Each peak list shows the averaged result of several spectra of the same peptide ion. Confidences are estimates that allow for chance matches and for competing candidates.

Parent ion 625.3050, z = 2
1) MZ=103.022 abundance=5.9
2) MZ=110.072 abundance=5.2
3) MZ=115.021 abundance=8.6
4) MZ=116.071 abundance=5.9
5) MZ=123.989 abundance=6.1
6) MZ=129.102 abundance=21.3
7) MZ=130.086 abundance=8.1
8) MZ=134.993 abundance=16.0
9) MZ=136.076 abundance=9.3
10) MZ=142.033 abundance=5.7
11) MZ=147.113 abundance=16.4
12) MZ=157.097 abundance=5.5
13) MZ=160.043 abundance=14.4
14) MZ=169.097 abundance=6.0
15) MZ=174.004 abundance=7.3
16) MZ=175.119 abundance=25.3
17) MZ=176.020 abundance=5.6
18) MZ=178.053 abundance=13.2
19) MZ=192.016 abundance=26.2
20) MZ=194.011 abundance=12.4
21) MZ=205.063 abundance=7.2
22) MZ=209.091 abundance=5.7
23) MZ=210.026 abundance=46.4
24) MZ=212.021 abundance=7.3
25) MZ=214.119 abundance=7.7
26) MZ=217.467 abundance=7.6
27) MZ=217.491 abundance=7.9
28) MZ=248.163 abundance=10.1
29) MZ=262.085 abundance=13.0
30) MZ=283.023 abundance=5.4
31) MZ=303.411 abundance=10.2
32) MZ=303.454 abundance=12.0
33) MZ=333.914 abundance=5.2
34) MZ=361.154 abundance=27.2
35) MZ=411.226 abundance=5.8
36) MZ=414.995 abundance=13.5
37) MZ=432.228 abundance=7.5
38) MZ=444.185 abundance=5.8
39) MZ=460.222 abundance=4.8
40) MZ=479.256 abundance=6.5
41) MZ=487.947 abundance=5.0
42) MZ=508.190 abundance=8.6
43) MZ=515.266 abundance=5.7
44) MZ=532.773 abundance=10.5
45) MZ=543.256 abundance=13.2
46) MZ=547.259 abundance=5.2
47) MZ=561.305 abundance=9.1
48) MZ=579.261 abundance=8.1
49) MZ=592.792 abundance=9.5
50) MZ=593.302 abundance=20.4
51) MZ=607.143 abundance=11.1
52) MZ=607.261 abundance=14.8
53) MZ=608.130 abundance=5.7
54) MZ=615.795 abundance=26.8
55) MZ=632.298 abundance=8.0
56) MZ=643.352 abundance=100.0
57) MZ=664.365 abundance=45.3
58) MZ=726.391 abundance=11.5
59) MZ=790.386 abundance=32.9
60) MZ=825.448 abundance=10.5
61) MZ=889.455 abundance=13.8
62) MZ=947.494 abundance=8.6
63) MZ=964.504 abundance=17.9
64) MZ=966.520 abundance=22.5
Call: VGGM(ox)VM(ox)PGSVQR
Chance of being right: 99%
PTMs: oxidation on M4 and oxidation on M6
Calculated monoisotopic mass: 1248.5955 Da
Explained intensity: 40%
Cleavages seen: 6 of 11
Residues whose order the peaks leave open: V1-G2, P7-Q11
Explained peaks:
129.102: a(2)+
157.097: b(2)+
175.119: y(1)+
214.119: b(3)+
262.085: int. GGM(ox)
361.154: b(4)+
432.228: a(5)+
460.222: b(5)+
515.266: y(10)-CH4SO++
543.256: b(6)-CH4SO+
547.259: y(10)++
579.261: a(6)+
593.302: precursor-CH4SO++
607.261: b(6)+
643.352: y(6)+
726.391: y(7)-CH4SO+
790.386: y(7)+
825.448: y(8)-CH4SO+
889.455: y(8)+

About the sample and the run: Sample: Escherichia coli. Fragmentation mode: HCD.